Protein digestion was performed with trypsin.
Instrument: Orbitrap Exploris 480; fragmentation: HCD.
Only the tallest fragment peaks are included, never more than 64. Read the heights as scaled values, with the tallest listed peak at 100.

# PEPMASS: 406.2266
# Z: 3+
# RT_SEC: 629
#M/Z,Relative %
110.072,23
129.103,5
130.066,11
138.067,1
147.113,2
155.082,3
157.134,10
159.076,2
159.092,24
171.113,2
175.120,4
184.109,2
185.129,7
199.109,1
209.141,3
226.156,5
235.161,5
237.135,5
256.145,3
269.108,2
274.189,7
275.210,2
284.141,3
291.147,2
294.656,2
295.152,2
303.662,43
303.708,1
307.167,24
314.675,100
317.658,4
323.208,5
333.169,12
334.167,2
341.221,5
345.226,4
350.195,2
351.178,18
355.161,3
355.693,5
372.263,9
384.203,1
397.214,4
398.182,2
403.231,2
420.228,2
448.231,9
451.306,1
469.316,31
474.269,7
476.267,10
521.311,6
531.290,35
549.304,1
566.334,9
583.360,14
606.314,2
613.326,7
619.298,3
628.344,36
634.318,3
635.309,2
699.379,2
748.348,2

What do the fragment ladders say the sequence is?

Precursor at m/z 406.2266 and 3+, hence neutral mass 1215.658 Da.

Stepping through the y ions from the C-terminus, beginning from water plus a proton (19.018):
y1 147.113: +128.095 = K
y2 275.210: +128.097 = K
y3 372.263: +97.053 = P
y4 469.316: +97.053 = P
y5 583.360: +114.044 = N
Between the last y ion and the whole peptide (MH+): 633.31 = a gap (residues unknown)

For the b series, read from the N-terminus and start from a proton (1.007):
b2 237.135: +236.128 = a gap consistent with H + V
b3 351.178: +114.043 = N
b4 448.231: +97.053 = P
b5 634.318: +186.087 = W
b6 748.348: +114.030 = N

Reading, N- to C-terminus: {236.128}NPWNPPKK (unresolved stretches are given as masses).

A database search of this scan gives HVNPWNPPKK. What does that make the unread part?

- HV: calculated 236.127, observed 236.128
Its calculated mass is 1215.651 Da, and the precursor gives 1215.658.

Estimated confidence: 99%
Fragment ions: 147.113 y1+ | 275.210 y2+ | 372.263 y3+ | 469.316 y4+ | 235.161 y4++ | 583.360 y5+ | 237.135 b2+ | 351.178 b3+ | 448.231 b4+ | 634.318 b5+ | 317.658 b5++ | 748.348 b6+ | 129.103 y1-H2O+ | 451.306 y4-H2O+ | 566.334 y5-NH3+ | 333.169 b3-H2O+ | 209.141 a2+ | 606.314 a5+ | 323.208 internal PPK | 398.182 internal NPW | 110.072 imm(H) | 159.092 imm(W)